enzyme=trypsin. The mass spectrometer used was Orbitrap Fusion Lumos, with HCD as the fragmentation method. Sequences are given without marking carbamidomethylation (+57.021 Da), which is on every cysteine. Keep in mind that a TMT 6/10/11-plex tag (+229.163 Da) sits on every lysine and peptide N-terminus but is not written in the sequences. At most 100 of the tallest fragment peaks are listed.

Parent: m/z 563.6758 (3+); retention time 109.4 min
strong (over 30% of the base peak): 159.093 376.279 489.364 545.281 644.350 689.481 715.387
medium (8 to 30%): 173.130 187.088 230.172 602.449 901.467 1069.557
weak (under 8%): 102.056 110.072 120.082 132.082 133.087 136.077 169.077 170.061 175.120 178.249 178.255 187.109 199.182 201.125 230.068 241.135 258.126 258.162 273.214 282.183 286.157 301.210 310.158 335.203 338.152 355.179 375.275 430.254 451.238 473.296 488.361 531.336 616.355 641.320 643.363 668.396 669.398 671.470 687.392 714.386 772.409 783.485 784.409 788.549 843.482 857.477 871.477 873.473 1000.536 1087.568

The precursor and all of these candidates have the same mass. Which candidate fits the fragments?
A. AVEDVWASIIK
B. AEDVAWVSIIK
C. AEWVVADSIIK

Pick B, AEDVAWVSIIK.

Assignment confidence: firm
Marked peaks: y1 at 376.279 | y2 at 489.364 | y3 at 602.449 | y4 at 689.481 | y5 at 788.549 | b1 at 301.210 | b2 at 430.254 | b3 at 545.281 | b4 at 644.350 | b5 at 715.387 | b6 at 901.467 | b7 at 1000.536 | b8 at 1087.568 | y4-H2O at 671.470 | b8-H2O at 1069.557 | a1 at 273.214 | a4 at 616.355 | a5 at 687.392 | a6 at 873.473 | internal-SI-CO at 173.130 | internal-VS at 187.109 | internal-SI at 201.125 | internal-AW at 258.126 | internal-WV-CO at 258.162 | internal-WV at 286.157 | imm E at 102.056 | imm W at 159.093 | intact tag at 230.172